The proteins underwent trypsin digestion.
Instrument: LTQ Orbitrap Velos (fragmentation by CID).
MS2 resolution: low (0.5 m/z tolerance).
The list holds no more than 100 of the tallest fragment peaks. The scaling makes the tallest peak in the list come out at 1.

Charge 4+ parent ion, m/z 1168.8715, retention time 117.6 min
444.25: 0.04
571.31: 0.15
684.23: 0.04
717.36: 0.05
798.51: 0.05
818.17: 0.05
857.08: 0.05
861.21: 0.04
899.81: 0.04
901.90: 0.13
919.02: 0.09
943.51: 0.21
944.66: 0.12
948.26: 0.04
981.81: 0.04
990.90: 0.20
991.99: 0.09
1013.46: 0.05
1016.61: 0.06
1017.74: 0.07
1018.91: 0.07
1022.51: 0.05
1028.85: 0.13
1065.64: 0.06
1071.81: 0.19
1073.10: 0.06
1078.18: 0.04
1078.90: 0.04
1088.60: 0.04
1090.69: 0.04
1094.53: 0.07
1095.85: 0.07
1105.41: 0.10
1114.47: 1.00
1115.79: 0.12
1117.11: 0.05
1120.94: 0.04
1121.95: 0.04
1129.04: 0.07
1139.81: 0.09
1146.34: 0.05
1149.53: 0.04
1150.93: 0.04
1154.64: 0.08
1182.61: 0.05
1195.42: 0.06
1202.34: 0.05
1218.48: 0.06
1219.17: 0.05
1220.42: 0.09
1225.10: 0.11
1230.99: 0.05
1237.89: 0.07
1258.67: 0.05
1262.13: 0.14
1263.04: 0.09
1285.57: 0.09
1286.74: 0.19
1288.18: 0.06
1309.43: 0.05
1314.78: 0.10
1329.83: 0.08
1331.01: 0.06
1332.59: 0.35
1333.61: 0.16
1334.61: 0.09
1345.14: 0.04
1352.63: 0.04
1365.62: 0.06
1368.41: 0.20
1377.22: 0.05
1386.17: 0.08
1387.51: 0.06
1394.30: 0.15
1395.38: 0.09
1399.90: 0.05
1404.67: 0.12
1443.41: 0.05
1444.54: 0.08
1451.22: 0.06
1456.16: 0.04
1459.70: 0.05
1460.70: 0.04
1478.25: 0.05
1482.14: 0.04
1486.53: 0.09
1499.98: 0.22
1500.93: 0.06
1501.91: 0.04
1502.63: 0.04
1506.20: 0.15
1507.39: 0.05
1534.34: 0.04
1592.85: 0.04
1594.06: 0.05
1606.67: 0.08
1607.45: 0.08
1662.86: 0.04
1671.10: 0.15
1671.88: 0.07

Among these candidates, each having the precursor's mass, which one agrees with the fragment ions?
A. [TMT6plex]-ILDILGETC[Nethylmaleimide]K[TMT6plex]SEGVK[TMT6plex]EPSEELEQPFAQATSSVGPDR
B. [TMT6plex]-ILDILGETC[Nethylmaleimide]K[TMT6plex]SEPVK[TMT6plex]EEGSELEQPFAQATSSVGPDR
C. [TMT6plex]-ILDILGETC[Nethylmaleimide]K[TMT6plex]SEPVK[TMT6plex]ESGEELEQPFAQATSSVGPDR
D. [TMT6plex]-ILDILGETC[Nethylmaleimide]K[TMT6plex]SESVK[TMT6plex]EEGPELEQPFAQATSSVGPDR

B, peptide [TMT6plex]-ILDILGETC[Nethylmaleimide]K[TMT6plex]SEPVK[TMT6plex]EEGSELEQPFAQATSSVGPDR.

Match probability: 99%
Peaks accounted for:
  444.25 y4
  571.31 b3
  717.36 y7
  919.02 b18³⁺
  943.51 b12²⁺
  990.90 b20³⁺
  1028.85 b21³⁺
  1071.81 b22³⁺
  1088.60 y11
  1114.47 b23³⁺
  1220.42 b15²⁺
  1262.13 b27³⁺
  1314.78 y13-H2O
  1332.59 y13
  1333.61 y13+i
  1394.30 y24²⁺
  1671.10 b23²⁺